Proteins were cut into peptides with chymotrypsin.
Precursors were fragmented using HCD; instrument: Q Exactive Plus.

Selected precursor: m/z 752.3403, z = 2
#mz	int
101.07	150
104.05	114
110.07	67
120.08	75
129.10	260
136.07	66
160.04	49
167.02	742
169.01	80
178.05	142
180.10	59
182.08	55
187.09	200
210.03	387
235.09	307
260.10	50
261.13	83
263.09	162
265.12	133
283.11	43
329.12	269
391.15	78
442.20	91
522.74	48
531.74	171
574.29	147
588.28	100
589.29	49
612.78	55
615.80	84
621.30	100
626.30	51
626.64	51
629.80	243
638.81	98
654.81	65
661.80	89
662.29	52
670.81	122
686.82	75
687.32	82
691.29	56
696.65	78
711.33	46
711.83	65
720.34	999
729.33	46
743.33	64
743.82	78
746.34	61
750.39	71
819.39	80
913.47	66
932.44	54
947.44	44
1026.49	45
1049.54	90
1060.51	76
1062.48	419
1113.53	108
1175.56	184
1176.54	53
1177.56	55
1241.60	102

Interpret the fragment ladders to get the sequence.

The precursor, m/z 752.3403 with charge state 2+, has neutral mass 1502.666 Da.

y series | from C-terminus | start H2O + H+ (19.018):
y1 182.08: +163.06 = Y
y2 329.12: +147.04 = M(+15.99)
y3 442.20: +113.08 = L/I
y? 1026.49: +584.29 = an open gap
y? 1113.53: +87.04 = S
y? 1241.60: +128.07 = Q
Whole peptide (MH+) minus the last y ion: 262.07 = a mass that would fit D + M(+15.99), or M + M

b ladder, starting at 1.007 for a proton, read from the N-terminus:
b2 263.09: +262.08 = a mass that would fit D + F, or M + M
b3 391.15: +128.06 = Q
b? 691.29: +300.14 = a mass that would fit H + Y, or N + W
b? 819.39: +128.10 = K
b? 947.44: +128.05 = a mass that would fit Q, or A + G
b? 1062.48: +115.04 = D
b? 1175.56: +113.08 = L/I
MH+ less water exceeds the last b ion by 310.10, corresponding to a mass that would fit M(+15.99) + Y

b 691.29 plus y 1026.49 differs from the neutral mass plus two protons by 213.10 = a mass that would fit N + V

Putting the steps together: [262.08]QS[213.10]K[128.05]DLM(ox)Y. This is not a full sequence. L is written for L/I.

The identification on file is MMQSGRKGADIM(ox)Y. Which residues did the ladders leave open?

262.08 Da is MM, whose residues add up to 262.081.
213.10 Da is GR, whose residues add up to 213.123.
128.05 Da is GA, whose residues add up to 128.059.
The whole peptide comes to 1502.668 Da, against 1502.666 measured.

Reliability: 0.99
Explained peaks:
immonium Q 101.07
immonium M 104.05
immonium Y 136.07
y1 182.08
a2 235.09
b2 263.09
y2-64 265.12
y2 329.12
b3 391.15
y3 442.20
b10-18^2+ 522.74
b10^2+ 531.74
b11^2+ 588.28
y11-17^2+ 612.78
y11^2+ 621.30
b12^2+ 661.80
y12^2+ 686.82
y12^2+ isotope 687.32
b6 691.29
p-64^2+ 720.34
p-18^2+ 743.33
p-17^2+ 743.82
b7 819.39
b9 947.44
y9 1026.49
y10-64 1049.54
b10 1062.48
y10 1113.53
b11 1175.56
y11 1241.60